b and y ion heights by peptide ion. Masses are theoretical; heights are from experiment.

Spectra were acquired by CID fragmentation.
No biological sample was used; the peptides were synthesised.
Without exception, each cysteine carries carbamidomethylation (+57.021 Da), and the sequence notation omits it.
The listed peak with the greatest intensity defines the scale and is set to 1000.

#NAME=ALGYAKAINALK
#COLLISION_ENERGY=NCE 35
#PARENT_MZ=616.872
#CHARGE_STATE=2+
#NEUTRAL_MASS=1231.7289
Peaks
185.128:23 b2,242.150:61 b3,260.197:38 y2
315.203:3 y6++,331.234:39 y3,379.250:20 y7++
405.213:46 b4,414.769:32 y8++,445.277:101 y4
451.758:17 b9++,476.250:68 b5,487.277:25 b10++
496.300:156 y9++,524.811:1000 y10++,543.819:10 b11++
558.361:107 y5,581.353:231 y11++,604.345:36 b6
629.398:309 y6,675.382:57 b7,757.493:293 y7
788.466:99 b8,828.530:456 y8,902.509:83 b9
973.547:160 b10,991.594:46 y9,1048.615:254 y10
1086.631:215 b11,1161.699:2 y11
END

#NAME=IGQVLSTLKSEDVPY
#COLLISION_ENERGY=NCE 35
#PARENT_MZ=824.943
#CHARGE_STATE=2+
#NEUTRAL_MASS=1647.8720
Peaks
279.134:344 y2,299.171:4 b3,378.202:15 y3
398.240:11 b4,493.229:4 y4,511.324:19 b5
514.311:1 b10++,526.269:1 y9++,598.356:6 b6
622.272:2 y5,626.327:1 y11++,636.346:28 b12++
675.861:2 y12++,685.880:32 b13++,699.404:9 b7
709.304:10 y6,734.406:38 b14++,739.891:3 y13++
768.401:1 y14++,812.488:29 b8,837.399:37 y7
940.583:19 b9,950.483:17 y8,1027.615:8 b10
1051.531:17 y9,1138.563:40 y10,1156.657:24 b11
1251.647:15 y11,1271.684:41 b12,1350.715:4 y12
1370.753:1000 b13
END

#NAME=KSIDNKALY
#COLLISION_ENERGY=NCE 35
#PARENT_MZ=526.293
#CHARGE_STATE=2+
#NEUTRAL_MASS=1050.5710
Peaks
182.081:155 y1,216.134:40 b2,295.165:303 y2
329.218:60 b3,343.695:22 b6++,362.187:26 y6++
366.202:21 y3,379.214:74 b7++,418.729:57 y7++
435.756:1000 b8++,444.245:594 b4,462.245:17 y8++
494.297:156 y4,558.288:76 b5,608.340:457 y5
686.383:274 b6,723.367:170 y6,757.420:320 b7
836.451:173 y7,870.504:156 b8,923.483:557 y8
END

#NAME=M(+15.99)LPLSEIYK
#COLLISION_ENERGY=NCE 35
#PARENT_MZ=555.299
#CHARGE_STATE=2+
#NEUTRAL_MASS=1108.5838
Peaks
261.127:174 b2,310.176:14 y2,358.180:8 b3
423.260:8 y3,425.239:73 y7++,471.264:16 b4
481.781:3 y8++,639.335:38 y5,687.338:7 b6
752.419:14 y6,800.422:12 b7,849.472:1000 y7
962.556:8 y8,963.486:20 b8
END

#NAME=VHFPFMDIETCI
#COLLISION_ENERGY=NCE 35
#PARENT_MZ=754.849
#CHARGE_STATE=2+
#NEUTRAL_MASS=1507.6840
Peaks
237.135:42 b2,292.133:373 y2,384.203:141 b3
393.180:369 y3,481.256:5 b4,494.241:37 b8++
522.223:204 y4,558.763:118 b9++,609.287:276 b10++
628.324:154 b5,635.307:338 y5,689.302:452 b11++
705.315:5 y11++,750.334:1 y6,759.365:37 b6
874.392:313 b7,881.374:140 y7,987.476:989 b8
1028.443:15 y8,1116.518:1000 b9,1125.495:114 y9
1217.566:700 b10,1272.564:67 y10,1377.597:56 b11
1409.623:1 y11
END

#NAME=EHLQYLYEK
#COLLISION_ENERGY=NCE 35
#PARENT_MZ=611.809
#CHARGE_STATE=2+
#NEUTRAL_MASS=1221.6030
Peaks
267.109:229 b2,276.155:93 y2,336.161:1 b5++
380.193:210 b3,422.216:2 y6++,439.219:397 y3
474.235:2 b7++,478.758:8 y7++,508.251:56 b4
538.756:7 b8++,547.287:304 y8++,552.303:320 y4
671.315:53 b5,715.366:766 y5,784.399:114 b6
843.425:790 y6,947.462:62 b7,956.509:1000 y7
1076.505:91 b8,1093.568:2 y8
END

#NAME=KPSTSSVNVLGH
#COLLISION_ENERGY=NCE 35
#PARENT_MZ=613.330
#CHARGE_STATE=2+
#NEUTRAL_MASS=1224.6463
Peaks
213.098:441 y2,226.155:216 b2,313.187:21 b3
326.182:300 y3,344.187:4 b7++,363.201:3 y7++
401.209:14 b8++,406.717:15 y8++,414.235:42 b4
425.251:101 y4,450.743:27 b9++,457.241:14 y9++
500.757:17 y10++,501.267:58 b5,507.285:16 b10++
539.294:205 y5,549.283:563 y11++,588.299:45 b6
638.362:90 y6,687.367:135 b7,725.394:157 y7
801.410:110 b8,812.426:196 y8,900.479:454 b9
913.474:254 y9,1000.506:520 y10,1013.563:936 b10
1070.584:1000 b11,1097.559:518 y11
END

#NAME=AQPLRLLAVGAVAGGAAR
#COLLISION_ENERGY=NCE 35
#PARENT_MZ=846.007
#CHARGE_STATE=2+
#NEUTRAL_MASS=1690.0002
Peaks
246.156:5 y2,297.156:3 b3,317.193:11 y3
365.204:8 y9++,374.215:30 y4,410.240:17 b4
431.236:52 y5,450.257:8 y11++,481.811:24 b9++
502.273:84 y6,510.322:39 b10++,545.840:39 b11++
563.341:18 y13++,566.341:116 b5,595.374:19 b12++
601.342:71 y7,630.893:33 b13++,641.391:62 y14++
659.404:32 b14++,672.379:97 y8,679.425:67 b6
697.933:43 y15++,723.433:54 b16++,729.400:430 y9
746.460:445 y16++,758.952:55 b17++,792.509:355 b7
810.489:142 y17++,828.469:1000 y10,863.546:91 b8
899.506:380 y11,962.615:189 b9,1012.590:306 y12
1019.636:43 b10,1090.673:102 b11,1125.674:371 y13
1189.742:150 b12,1260.779:102 b13,1281.775:13 y14
1317.800:49 b14,1374.822:38 b15,1394.859:5 y15
1445.859:51 b16,1491.912:24 y16,1516.896:185 b17
END

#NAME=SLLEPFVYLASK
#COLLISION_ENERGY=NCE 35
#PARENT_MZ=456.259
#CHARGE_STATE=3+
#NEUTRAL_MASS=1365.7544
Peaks
147.113:91 y1,201.123:187 b2,209.637:83 y4++
234.145:43 y2,291.168:751 y5++,305.182:390 y3
314.207:95 b3,340.703:377 y6++,414.237:39 y7++
418.266:606 y4,443.250:130 b4,462.763:220 y8++
527.284:145 y9++,540.303:218 b5,581.329:1000 y5
583.826:729 y10++,640.368:47 y11++,680.398:298 y6
687.371:737 b6,786.440:687 b7,924.519:42 y8
949.503:176 b8,1053.562:3 y9
END

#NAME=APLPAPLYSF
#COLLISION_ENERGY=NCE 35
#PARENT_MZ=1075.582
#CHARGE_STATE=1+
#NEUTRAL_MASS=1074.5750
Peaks
379.234:89 b4,416.182:40 y3,450.271:83 b5
529.266:6 y4,547.324:8 b6,626.318:751 y5
660.408:80 b7,697.356:34 y6,794.408:1000 y7
823.471:242 b8,907.492:173 y8,910.503:120 b9
1004.545:33 y9
END

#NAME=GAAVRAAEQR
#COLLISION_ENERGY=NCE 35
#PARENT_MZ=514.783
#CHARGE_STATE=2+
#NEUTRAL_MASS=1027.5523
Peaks
175.119:113 y1,200.103:46 b3,228.140:7 b5++
299.171:20 b4,299.177:20 b7++,303.178:720 y2
363.698:40 b8++,365.701:16 y6++,415.236:44 y7++
432.220:46 y3,455.272:107 b5,486.273:240 y9++
503.257:96 y4,526.310:35 b6,574.294:186 y5
597.347:93 b7,726.389:1000 b8,730.395:8 y6
829.464:26 y7,854.448:156 b9,900.501:8 y8
971.538:1 y9
END

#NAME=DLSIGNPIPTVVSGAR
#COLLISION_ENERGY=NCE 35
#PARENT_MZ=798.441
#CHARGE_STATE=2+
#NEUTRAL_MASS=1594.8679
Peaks
229.118:4 b2,246.156:2 y2,303.178:9 y3
316.150:21 b3,390.210:76 y4,429.234:25 b4
450.269:5 y9++,486.256:40 b5,489.278:104 y5
498.795:9 y10++,584.328:26 y12++,588.346:27 y6
600.299:157 b6,640.870:131 y13++,684.386:142 y14++
689.394:21 y7,697.352:18 b7,740.928:13 y15++
786.447:792 y8,810.436:109 b8,899.531:47 y9
907.488:10 b9,996.584:1000 y10,1008.536:10 b10
1107.604:43 b11,1110.627:160 y11,1167.648:337 y12
1206.673:51 b12,1280.732:15 y13,1293.705:11 b13
1350.726:4 b14,1367.764:4 y14,1421.763:9 b15
END

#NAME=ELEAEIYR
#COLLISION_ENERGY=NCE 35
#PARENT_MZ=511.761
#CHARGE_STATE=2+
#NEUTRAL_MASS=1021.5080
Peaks
175.119:82 y1,243.134:68 b2,326.177:33 y5++
338.182:1000 y2,372.177:39 b3,390.698:100 y6++
443.214:30 b4,447.240:24 y7++,451.266:676 y3
572.256:26 b5,580.309:458 y4,651.346:341 y5
685.340:34 b6,780.389:236 y6,848.404:17 b7
893.473:2 y7
END

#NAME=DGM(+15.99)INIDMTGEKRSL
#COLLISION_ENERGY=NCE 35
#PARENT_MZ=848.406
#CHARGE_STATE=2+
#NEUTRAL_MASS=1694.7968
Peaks
320.091:95 b3,375.235:70 y3,433.175:29 b4
461.245:2 y8++,503.330:252 y4,547.218:65 b5
575.300:22 y10++,632.322:163 y11++,632.373:163 y5
660.302:206 b6,661.292:285 b12++,689.394:305 y6
739.342:113 b13++,762.381:81 y13++,775.329:147 b7
782.858:416 b14++,790.442:1000 y7,790.892:1000 y14++
906.370:33 b8,921.482:559 y8,1007.417:30 b9
1036.509:380 y9,1064.439:24 b10,1149.593:130 y10
1193.481:53 b11,1263.636:206 y11,1321.576:11 b12
1376.720:39 y12,1564.709:3 b14
END